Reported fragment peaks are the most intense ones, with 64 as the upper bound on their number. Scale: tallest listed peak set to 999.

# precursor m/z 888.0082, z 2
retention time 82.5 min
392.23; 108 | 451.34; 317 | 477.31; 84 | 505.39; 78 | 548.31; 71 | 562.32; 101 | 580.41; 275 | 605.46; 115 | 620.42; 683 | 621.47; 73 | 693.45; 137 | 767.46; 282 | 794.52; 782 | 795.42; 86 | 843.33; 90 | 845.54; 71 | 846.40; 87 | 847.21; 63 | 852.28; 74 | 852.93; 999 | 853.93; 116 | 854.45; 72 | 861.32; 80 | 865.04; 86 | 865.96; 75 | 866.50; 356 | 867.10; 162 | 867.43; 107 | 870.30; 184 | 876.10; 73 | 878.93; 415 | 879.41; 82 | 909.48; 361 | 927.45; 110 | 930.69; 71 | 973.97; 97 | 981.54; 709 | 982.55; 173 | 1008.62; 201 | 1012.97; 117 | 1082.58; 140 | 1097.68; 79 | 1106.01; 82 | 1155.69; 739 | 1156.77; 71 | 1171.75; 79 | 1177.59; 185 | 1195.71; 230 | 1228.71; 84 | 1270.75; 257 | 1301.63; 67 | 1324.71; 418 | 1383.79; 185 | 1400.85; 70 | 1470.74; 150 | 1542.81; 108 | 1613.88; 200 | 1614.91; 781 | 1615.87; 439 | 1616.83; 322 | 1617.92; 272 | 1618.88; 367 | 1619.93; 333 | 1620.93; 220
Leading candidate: [TMTpro]-SIDFVDTIEK[TMTpro] - 99%
Formula: C68[13C]14H133N13[15N]4O25
Precursor error: +0.5 ppm
Explained intensity: 53%
Bonds covered: 9 of 9
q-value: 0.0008
Observed mass: 1774.002 Da
Peptide ends: one end was not made by the enzyme
Fragment assignments:
392.23; 108 (b1) | 451.34; 317 (y1) | 477.31; 84 (a2) | 505.39; 78 (b2) | 548.31; 71 (n/a) | 562.32; 101 (y2-H2O) | 580.41; 275 (y2) | 605.46; 115 (n/a) | 620.42; 683 (b3) | 621.47; 73 (b3 isotope) | 693.45; 137 (y3) | 767.46; 282 (b4) | 794.52; 782 (y4) | 795.42; 86 (y4 isotope) | 843.33; 90 (n/a) | 845.54; 71 (n/a) | 846.40; 87 (n/a) | 847.21; 63 (n/a) | 852.28; 74 (n/a) | 852.93; 999 (n/a) | 853.93; 116 (n/a) | 854.45; 72 (n/a) | 861.32; 80 (n/a) | 865.04; 86 (n/a) | 865.96; 75 (n/a) | 866.50; 356 (b5) | 867.10; 162 (n/a) | 867.43; 107 (n/a) | 870.30; 184 (n/a) | 876.10; 73 (n/a) | 878.93; 415 (parent-H2O²⁺) | 879.41; 82 (n/a) | 909.48; 361 (y5) | 927.45; 110 (n/a) | 930.69; 71 (n/a) | 973.97; 97 (n/a) | 981.54; 709 (b6) | 982.55; 173 (b6 isotope) | 1008.62; 201 (y6) | 1012.97; 117 (n/a) | 1082.58; 140 (b7) | 1097.68; 79 (n/a) | 1106.01; 82 (n/a) | 1155.69; 739 (y7) | 1156.77; 71 (y7 isotope) | 1171.75; 79 (n/a) | 1177.59; 185 (b8-H2O) | 1195.71; 230 (b8) | 1228.71; 84 (n/a) | 1270.75; 257 (y8) | 1301.63; 67 (n/a) | 1324.71; 418 (b9) | 1383.79; 185 (y9) | 1400.85; 70 (n/a) | 1470.74; 150 (n/a) | 1542.81; 108 (n/a) | 1613.88; 200 (n/a) | 1614.91; 781 (n/a) | 1615.87; 439 (n/a) | 1616.83; 322 (n/a) | 1617.92; 272 (n/a) | 1618.88; 367 (n/a) | 1619.93; 333 (n/a) | 1620.93; 220 (n/a)

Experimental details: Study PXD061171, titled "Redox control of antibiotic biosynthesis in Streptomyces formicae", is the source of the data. The sample originates from Streptomyces formicae. Experimental condition: material: whole-cell biomass; medium: SFM agar; time: 5 days growth. The digest was prepared with trypsin. Instrument: Orbitrap Eclipse, CID. Expect fragment mass errors of up to 0.5 m/z.